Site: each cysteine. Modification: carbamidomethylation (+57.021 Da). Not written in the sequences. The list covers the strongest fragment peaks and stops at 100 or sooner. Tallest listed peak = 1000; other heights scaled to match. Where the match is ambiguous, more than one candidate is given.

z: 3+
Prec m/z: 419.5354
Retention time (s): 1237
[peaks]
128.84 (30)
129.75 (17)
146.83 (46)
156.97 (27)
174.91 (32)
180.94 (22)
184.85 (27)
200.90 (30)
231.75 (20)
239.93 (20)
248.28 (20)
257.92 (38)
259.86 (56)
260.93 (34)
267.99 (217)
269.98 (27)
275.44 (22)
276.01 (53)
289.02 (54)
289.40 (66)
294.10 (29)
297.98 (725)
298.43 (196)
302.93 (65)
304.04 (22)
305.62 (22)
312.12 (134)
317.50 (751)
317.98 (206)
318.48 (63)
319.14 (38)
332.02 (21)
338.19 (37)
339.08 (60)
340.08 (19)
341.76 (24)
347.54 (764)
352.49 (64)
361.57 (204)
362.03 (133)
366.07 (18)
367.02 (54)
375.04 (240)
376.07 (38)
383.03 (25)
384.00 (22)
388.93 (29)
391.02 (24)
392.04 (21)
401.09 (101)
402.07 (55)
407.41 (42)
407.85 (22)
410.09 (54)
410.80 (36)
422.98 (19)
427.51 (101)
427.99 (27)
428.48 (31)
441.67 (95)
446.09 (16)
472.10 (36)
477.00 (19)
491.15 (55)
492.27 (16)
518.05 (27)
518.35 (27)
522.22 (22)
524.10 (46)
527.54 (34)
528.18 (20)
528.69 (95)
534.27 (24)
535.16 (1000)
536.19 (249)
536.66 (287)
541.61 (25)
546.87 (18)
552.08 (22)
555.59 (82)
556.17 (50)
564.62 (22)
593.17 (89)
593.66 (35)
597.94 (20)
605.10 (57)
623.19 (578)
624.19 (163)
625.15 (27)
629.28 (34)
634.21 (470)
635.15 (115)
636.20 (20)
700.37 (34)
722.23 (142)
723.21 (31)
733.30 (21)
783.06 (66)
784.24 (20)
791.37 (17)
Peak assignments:
- y2, 276.01
- y3, 375.04
- y4, 535.16
- y4^2+, 267.99
- y5, 634.21
- y5^2+, 317.50
- y6, 733.30
- y9^2+, 528.69
- y10^2+, 593.17
- b2, 200.90
- b5, 524.10
- b6, 623.19
- b6^2+, 312.12
- b7, 722.23
- b7^2+, 361.57
- b8^2+, 441.67
- b10^2+, 555.59
- y3 13C, 376.07
- y4 13C, 536.19
- b6 13C, 624.19
- y5 13C, 635.15
- b7 13C, 723.21
Rank 1: AEHEGVVCVEK
Certainty: 0.99
Modifications: only the fixed ones; Molecular formula: C52H85N15O19S; Monoisotopic mass: 1255.5867 Da; Bonds covered: 8 of 10; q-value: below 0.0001; Measured neutral mass: 1255.584 Da

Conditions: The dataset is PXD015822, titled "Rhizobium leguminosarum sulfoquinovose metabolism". Species: Rhizobium cf. leguminosarum. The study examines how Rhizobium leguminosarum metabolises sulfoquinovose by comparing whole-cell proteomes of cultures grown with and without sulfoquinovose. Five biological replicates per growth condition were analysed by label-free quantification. Experimental condition: material: whole cell lysate; treatment: sulfoquinovose. Protease for the digest: trypsin. Peptides were fragmented with CID and the spectra were recorded on LTQ Orbitrap Elite. MS2 resolution: low (0.5 m/z tolerance).